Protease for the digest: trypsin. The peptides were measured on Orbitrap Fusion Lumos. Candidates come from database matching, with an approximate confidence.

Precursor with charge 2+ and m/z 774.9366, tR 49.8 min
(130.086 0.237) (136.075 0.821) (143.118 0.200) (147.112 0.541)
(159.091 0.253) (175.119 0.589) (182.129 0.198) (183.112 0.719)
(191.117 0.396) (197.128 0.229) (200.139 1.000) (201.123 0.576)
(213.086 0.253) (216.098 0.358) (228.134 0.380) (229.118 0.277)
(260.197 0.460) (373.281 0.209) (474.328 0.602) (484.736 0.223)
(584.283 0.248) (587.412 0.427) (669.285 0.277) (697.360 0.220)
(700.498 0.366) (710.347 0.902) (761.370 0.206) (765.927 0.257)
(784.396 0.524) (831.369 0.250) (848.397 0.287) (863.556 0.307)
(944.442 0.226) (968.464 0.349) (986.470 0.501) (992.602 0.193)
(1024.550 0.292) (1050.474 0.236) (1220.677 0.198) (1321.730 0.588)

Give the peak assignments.
147.11 y1, 260.20 y2, 373.28 y3, 474.33 y4, 587.41 y5, 700.50 y6, 863.56 y7, 992.60 y8, 1220.68 y10, 1321.73 y11, 228.13 b2, 130.09 y1-NH3, 669.29 b6-NH3, 831.37 b7-H2O, 944.44 b8-H2O, 200.14 a2, 765.93 precursor-H2O++, 183.11 int(VT-H2O), 201.12 int(VT), 216.10 int(TN), 136.08 Y immonium

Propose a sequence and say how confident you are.
QVTNNEYIITIIK (0.99)

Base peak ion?
The ion at m/z 200.139 is a2, corresponding to the first 2 residues (QV), charge 1+, minus CO.

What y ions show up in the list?
y1, y2, y3, y4, y5, y6, y7, y8, y10 and y11.

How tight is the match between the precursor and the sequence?
The theoretical value, m/z 774.9352, yields a relative error of +1.8 ppm.

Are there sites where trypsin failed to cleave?
Zero missed sites.